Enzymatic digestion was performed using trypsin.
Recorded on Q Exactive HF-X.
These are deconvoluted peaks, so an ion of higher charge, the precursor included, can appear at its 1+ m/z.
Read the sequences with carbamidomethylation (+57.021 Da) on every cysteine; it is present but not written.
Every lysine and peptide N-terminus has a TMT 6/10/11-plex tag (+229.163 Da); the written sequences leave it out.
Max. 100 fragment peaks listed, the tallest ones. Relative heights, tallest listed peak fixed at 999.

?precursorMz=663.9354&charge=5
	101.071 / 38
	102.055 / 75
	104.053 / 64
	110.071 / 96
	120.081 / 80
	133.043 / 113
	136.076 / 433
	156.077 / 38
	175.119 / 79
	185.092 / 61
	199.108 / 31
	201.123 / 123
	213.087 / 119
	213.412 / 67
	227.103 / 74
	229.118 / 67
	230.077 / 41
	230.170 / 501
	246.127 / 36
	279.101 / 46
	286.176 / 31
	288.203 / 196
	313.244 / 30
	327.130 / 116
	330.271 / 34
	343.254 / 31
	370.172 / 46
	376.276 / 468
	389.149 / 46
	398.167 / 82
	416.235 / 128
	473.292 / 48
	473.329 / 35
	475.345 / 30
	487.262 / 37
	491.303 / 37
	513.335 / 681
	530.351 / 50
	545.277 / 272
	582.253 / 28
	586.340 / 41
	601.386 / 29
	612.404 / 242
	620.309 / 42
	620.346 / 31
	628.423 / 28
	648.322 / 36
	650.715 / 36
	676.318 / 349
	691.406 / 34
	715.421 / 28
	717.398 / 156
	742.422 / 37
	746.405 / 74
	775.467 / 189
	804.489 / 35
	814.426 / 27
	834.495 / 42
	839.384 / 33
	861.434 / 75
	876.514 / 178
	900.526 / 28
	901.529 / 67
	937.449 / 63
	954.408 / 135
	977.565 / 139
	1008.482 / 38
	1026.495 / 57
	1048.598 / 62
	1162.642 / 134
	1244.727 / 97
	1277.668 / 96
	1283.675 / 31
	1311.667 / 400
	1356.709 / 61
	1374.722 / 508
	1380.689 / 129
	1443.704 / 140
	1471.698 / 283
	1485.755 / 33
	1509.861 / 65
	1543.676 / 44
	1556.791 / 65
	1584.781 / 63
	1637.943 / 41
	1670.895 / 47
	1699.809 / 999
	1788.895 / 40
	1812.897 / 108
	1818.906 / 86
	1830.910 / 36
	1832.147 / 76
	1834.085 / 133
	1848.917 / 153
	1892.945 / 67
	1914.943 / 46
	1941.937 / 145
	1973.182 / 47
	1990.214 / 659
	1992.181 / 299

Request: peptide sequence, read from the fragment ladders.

The precursor ion (m/z 663.9354, charge 5+) has a neutral mass of 3314.641 Da.

y series, read from the C-terminus, starting from water plus a proton (19.018):
y1 376.276: +357.258 = K(+229.16)
y2 513.335: +137.059 = H
y3 612.404: +99.069 = V
y4 775.467: +163.063 = Y
y5 876.514: +101.047 = T
y6 977.565: +101.051 = T
y7 1048.598: +71.033 = A
y8 1162.642: +114.044 = N
y9 1277.668: +115.026 = D
y10 1374.722: +97.054 = P
Taking the last y ion from MH+ leaves 1940.93 = a gap, not read here

b-ion ladder, read starting at the N-terminus, from a single proton (1.007):
b? 416.235: +415.228 = a gap that could be W, or A + D, or E + G, after taking off the terminal +229.16
b? 545.277: +129.042 = E
b? 676.318: +131.041 = M
b? 839.384: +163.066 = Y
b? 954.408: +115.024 = D
b? 1311.667: +357.259 = K(+229.16)
b? 1471.698: +160.031 = C(+57.02)
b? 1584.781: +113.083 = L/I
b? 1699.809: +115.028 = D
b? 1812.897: +113.088 = L/I
b? 1941.937: +129.040 = E

The steps fix <gap 415.228>EMYDKCLDLEPDNATTYVHK, where a mass stands for residues that they leave open. Leu and Ile weigh the same, so both are written L.

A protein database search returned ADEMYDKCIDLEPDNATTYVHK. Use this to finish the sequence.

The gap of 415.228 is [+229.1629]-AD, calculated 415.227.
Its calculated mass is 3314.641 Da, and the precursor gives 3314.641.

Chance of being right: 0.99
Fragment ions: 376.276 is y1; 513.335 is y2; 612.404 is y3; 775.467 is y4; 876.514 is y5; 977.565 is y6; 1048.598 is y7; 1162.642 is y8; 1277.668 is y9; 1374.722 is y10; 416.235 is b2; 545.277 is b3; 676.318 is b4; 839.384 is b5; 954.408 is b6; 1311.667 is b7; 1471.698 is b8; 1584.781 is b9; 1699.809 is b10; 1812.897 is b11; 1941.937 is b12; 1356.709 is y10-H2O; 1485.755 is y11-H2O; 648.322 is a4; 1283.675 is a7; 1443.704 is a8; 1556.791 is a9; 185.092 is int PD-CO; 199.108 is int EP-CO; 201.123 is int ID-CO; 213.087 is int PD; 227.103 is int EP; 229.118 is int ID; 230.077 is int DN; 327.130 is int PDN; 389.149 is int CID; 398.167 is int PDNA; 473.292 is int DK; 746.405 is int DKCI; 102.055 is imm E; 104.053 is imm M; 110.071 is imm H; 133.043 is imm C(cam); 136.076 is imm Y; 230.170 is whole tag